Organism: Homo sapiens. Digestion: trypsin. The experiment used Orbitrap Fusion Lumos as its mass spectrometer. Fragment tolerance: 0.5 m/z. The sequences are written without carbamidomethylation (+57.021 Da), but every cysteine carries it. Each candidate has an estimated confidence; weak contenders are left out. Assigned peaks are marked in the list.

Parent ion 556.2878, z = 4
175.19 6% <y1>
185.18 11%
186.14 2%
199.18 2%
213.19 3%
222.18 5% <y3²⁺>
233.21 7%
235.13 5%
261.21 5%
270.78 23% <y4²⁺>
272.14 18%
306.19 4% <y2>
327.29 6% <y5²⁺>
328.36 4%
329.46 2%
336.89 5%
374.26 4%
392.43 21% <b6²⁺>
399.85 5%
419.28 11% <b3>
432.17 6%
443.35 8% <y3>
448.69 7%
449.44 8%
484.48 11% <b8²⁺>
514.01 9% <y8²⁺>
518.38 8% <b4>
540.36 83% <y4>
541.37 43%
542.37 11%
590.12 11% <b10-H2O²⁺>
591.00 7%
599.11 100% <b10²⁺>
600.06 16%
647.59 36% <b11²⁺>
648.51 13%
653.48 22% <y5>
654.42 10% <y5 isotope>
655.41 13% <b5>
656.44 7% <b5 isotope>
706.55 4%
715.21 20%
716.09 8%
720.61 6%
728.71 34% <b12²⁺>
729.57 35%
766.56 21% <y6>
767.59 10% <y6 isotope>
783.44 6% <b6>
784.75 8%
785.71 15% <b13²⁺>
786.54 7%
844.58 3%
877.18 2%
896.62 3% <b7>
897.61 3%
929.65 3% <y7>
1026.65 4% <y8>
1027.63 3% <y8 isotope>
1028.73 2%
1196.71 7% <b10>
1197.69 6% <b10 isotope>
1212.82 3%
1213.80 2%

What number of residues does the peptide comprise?
Its length is 18 residues.

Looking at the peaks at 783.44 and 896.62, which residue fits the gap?
Measured gap 113.18 versus residue mass 113.08: a match to leucine or isoleucine (L/I).

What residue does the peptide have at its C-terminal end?
Arginine (R)

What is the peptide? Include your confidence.
RFDVHQLANDPYLLPHMR (very strong, 99%)

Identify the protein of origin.
Serine/threonine-protein kinase tousled-like 1 (TLK1, Q9UKI8), residues 722 to 739.